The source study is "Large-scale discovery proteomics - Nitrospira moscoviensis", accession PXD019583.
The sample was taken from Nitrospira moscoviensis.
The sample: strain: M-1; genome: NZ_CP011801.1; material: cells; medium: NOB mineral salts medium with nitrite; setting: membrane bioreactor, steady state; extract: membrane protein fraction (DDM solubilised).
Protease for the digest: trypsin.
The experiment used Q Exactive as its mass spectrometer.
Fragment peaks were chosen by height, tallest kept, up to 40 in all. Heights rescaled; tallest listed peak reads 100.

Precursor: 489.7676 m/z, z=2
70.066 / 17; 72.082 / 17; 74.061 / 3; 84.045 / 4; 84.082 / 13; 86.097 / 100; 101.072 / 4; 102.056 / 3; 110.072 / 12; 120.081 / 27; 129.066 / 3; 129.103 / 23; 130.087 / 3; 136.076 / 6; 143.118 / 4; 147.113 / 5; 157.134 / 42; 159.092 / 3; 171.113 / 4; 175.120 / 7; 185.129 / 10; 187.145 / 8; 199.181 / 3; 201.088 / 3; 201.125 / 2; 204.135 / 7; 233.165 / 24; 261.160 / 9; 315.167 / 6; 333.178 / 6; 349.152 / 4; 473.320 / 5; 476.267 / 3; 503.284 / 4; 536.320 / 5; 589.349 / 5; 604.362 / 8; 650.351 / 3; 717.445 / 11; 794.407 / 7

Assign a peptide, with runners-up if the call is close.
#1 ALGSFGIEGK (confident, 99%)

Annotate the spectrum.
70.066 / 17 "?"; 72.082 / 17 "?"; 74.061 / 3 "?"; 84.045 / 4 "imm(E-H2O)"; 84.082 / 13 "imm(K-NH3)"; 86.097 / 100 "imm(L/I)"; 101.072 / 4 "?"; 102.056 / 3 "imm(E)"; 110.072 / 12 "?"; 120.081 / 27 "imm(F)"; 129.066 / 3 "?"; 129.103 / 23 "y(1)-H2O"; 130.087 / 3 "y(1)-NH3"; 136.076 / 6 "?"; 143.118 / 4 "internal-LG-CO"; 147.113 / 5 "y(1)"; 157.134 / 42 "a(2)"; 159.092 / 3 "?"; 171.113 / 4 "internal-LG"; 175.120 / 7 "?"; 185.129 / 10 "b(2)"; 187.145 / 8 "?"; 199.181 / 3 "?"; 201.088 / 3 "?"; 201.125 / 2 "?"; 204.135 / 7 "y(2)"; 233.165 / 24 "?"; 261.160 / 9 "?"; 315.167 / 6 "y(3)-H2O"; 333.178 / 6 "y(3)"; 349.152 / 4 "internal-GSFG"; 473.320 / 5 "?"; 476.267 / 3 "?"; 503.284 / 4 "y(5)"; 536.320 / 5 "?"; 589.349 / 5 "?"; 604.362 / 8 "?"; 650.351 / 3 "y(6)"; 717.445 / 11 "?"; 794.407 / 7 "y(8)"

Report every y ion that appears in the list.
y1, y2, y3, y5, y6 and y8.

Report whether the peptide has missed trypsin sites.
Zero.

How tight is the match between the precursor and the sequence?
The mass error is +2.5 ppm, as the calculated m/z is 489.7664.

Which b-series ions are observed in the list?
b2.